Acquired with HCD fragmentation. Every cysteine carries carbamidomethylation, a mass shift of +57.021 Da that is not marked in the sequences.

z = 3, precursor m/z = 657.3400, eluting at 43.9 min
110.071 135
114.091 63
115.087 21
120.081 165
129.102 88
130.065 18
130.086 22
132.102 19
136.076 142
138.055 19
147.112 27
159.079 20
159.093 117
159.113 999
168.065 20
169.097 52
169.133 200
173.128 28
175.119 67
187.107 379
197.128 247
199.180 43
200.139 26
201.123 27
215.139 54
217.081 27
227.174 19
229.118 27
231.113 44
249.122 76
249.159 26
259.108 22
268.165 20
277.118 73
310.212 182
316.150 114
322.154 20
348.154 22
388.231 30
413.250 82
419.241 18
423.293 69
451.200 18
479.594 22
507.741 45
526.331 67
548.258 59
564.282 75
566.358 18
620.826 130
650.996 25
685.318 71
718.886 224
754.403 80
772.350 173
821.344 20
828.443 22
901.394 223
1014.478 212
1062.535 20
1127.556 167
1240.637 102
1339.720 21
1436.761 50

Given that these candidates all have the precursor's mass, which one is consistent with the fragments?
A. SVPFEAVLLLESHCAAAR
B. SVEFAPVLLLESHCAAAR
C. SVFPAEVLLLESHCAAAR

B, SVEFAPVLLLESHCAAAR.

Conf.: high
Fragment annotation: 110.071: Imm-H; 120.081: Imm-F; 159.113: a2; 169.097: b2-18; 169.133: internal PV-28; 175.119: y1; 187.107: b2; 197.128: internal PV; 199.180: internal LL-28; 201.123: internal VE-28; 217.081: internal ES; 227.174: internal LL; 229.118: internal VE; 249.122: internal EF-28; 259.108: internal EF-18; 268.165: internal APV; 277.118: internal EF; 310.212: internal PVL; 316.150: b3; 348.154: internal EFA; 388.231: y4; 423.293: internal PVLL; 451.200: y8^2; 507.741: y9^2; 548.258: y5; 564.282: y10^2; 620.826: y11^2; 685.318: y6; 718.886: y13^2; 754.403: y14^2; 772.350: y7; 901.394: y8; 1014.478: y9; 1127.556: y10; 1240.637: y11; 1339.720: y12; 1436.761: y13